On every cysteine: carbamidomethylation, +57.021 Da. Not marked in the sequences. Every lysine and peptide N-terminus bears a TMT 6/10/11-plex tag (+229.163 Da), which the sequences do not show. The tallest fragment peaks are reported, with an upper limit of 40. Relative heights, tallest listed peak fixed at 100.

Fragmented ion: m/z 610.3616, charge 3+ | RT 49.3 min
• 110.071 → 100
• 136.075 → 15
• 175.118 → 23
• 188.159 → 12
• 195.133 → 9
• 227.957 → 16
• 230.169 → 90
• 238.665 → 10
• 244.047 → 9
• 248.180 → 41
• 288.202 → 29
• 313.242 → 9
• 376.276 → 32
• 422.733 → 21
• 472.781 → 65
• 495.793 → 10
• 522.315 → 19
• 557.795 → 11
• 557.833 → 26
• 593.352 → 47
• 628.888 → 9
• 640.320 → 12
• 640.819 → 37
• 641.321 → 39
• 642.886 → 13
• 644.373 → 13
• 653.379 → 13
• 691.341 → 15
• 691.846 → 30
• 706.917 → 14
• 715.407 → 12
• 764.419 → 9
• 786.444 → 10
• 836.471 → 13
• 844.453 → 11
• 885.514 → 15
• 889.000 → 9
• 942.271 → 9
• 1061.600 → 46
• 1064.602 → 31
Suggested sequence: KNQDVAAVQEIR
Posterior probability: 99%
Alternatives: none found
Mods: only the fixed ones | Molecular formula: C73[13C]8H139N21[15N]2O24 | Error: +3.1 ppm | Bond coverage: 8 of 11 | Observed mass: 1828.063 Da | Order taken from the database: K1-D4
Annotated peaks:
175.12	y1
230.17	cleaved tag
288.20	y2
472.78	b4++
522.32	b5++
557.83	b6++
593.35	b7++
642.89	b8++
644.37	y5
706.92	b9++
715.41	y6
786.44	y7
885.51	y8

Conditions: The sample originates from Drosophila melanogaster. Sample conditions: material: embryos; time: 18-24 h after egg laying; extract: anti-HA immunoprecipitation; mixed conditions: BRWD3-HA IP and Oregon-R control IP, 3 replicates each. The protease here was trypsin. Mass spectrometer: Orbitrap Fusion. Fragmentation method: HCD.